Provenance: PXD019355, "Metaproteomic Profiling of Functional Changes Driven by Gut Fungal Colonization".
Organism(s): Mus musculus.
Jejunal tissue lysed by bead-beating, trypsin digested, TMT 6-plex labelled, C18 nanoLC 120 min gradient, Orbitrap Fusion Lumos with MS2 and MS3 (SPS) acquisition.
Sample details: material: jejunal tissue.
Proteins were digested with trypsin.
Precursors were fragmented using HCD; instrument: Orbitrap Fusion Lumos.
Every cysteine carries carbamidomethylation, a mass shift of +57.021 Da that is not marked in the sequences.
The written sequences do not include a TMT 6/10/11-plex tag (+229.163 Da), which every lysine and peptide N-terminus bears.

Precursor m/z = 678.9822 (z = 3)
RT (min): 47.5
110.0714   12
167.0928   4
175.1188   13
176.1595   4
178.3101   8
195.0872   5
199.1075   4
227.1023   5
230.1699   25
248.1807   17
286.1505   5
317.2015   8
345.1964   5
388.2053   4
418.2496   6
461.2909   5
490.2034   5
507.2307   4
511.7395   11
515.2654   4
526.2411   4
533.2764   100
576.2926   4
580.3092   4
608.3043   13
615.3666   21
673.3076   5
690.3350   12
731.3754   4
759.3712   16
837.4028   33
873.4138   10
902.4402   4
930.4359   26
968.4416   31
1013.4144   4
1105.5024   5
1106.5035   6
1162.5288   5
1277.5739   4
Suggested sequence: STDPENGHMFNCIQR (99%)
PTMs: only the fixed ones
Elemental formula: C81[13C]4H132N25[15N]O28S2
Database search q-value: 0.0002
Protein: Glutathione S-transferase 3, mitochondrial (Mgst3, Q9CPU4)
Position in protein: 45-59
Organism: Mus musculus
Neutral mass: 2033.925 Da
Specificity: one end was not made by the enzyme
Peak labels:
ion	m/z
immonium H	110.0714
int. GH-CO	167.0928
y1	175.1188
int. GH	195.0872
int. PE-CO	199.1075
int. PE	227.1023
tag ion	230.1699
y2-NH3	286.1505
b1	317.2015
b2	418.2496
b3-H2O	515.2654
b3	533.2764
y4	576.2926
b10^2	673.3076
y5	690.3350
a5	731.3754
b5	759.3712
y6	837.4028
b6	873.4138
a7	902.4402
b7	930.4359
y7	968.4416
y8	1105.5024
y8 M+1	1106.5035
y9	1162.5288